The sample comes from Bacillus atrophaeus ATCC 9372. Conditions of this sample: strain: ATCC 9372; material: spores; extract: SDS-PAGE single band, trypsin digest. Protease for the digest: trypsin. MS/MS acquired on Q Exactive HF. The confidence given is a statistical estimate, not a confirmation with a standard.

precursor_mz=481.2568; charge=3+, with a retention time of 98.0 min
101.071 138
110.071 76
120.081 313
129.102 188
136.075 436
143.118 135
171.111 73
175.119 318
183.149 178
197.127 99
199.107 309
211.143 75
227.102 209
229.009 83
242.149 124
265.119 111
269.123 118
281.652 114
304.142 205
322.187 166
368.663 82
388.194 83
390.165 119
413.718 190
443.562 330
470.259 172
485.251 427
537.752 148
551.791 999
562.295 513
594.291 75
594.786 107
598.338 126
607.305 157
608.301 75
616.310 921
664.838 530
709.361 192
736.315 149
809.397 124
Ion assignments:
175.119: y1
413.718: y7++
470.259: y8++
551.791: y9++
616.310: y10++
664.838: y11++
443.562: y11+++
211.143: b2
809.397: y7-NH3
607.305: y10-H2O++
183.149: a2
143.118: internal LG-CO
171.111: internal LG
199.107: internal PE-CO
227.102: internal PE
390.165: internal PEY
120.081: Imm-F
136.075: Imm-Y
ID: LPEYLGFFSGRR (confidence 99%)
Calculated monoisotopic mass: 1440.7514 Da; Precursor mass error: -1.9 ppm; Matched intensity: 62%; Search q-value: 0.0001; Species: Bacillus atrophaeus; Neutral mass: 1440.749 Da; Order not fixed by the main ion series: G6-R11